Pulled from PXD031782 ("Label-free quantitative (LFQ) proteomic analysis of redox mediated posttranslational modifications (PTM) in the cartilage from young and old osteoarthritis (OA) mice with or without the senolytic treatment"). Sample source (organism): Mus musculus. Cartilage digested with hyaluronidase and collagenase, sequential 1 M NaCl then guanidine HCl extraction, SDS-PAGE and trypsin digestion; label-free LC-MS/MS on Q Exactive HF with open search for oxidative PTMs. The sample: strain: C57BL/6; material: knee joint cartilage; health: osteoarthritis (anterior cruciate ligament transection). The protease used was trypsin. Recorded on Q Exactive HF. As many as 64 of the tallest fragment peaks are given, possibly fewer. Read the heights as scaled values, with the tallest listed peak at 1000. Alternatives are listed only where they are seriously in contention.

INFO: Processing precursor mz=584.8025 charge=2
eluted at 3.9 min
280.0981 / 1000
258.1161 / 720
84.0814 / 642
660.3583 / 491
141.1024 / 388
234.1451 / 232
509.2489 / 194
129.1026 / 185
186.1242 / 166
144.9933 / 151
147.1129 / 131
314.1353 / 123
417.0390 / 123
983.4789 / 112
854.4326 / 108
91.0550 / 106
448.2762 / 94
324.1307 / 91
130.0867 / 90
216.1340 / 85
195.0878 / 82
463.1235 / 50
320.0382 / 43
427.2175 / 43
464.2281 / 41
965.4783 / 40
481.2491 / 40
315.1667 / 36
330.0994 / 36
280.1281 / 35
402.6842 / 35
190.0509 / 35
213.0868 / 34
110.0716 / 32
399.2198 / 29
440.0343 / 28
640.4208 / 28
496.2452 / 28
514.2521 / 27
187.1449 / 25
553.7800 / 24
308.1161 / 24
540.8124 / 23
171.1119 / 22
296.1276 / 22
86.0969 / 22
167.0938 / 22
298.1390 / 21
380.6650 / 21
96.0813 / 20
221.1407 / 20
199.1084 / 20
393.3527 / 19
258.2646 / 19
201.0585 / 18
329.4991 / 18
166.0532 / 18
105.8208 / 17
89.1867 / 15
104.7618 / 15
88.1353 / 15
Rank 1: [Carbamidomethyl]-KEGHPDTLSK
Posterior probability: 80%
Next best: K[Carbamidomethyl]EGHPDTLSK - 5%
The fragments leave the site open.
Protein match: Protein S100-A9 (S100a9, P31725) | Species: Mus musculus | Observed mass: 1167.590 Da
Peak assignments (best match):
y1	147.1129
y2	234.1451
y4	448.2762
y6	660.3583
y8	854.4326
y9	983.4789
b1	186.1242
b2	315.1667
b4	509.2489
y1-H2O	129.1026
y1-NH3	130.0867
y2-H2O	216.1340
y9-H2O	965.4783
b2-NH3	298.1390
b7-H2O 2+	402.6842
a4	481.2491
int(PDT)	314.1353
int(EGH)	324.1307
int(PDTL)	427.2175
int(PDTLS)	514.2521
Imm-K-NH3	84.0814
Imm-L/I	86.0969
Imm-H	110.0716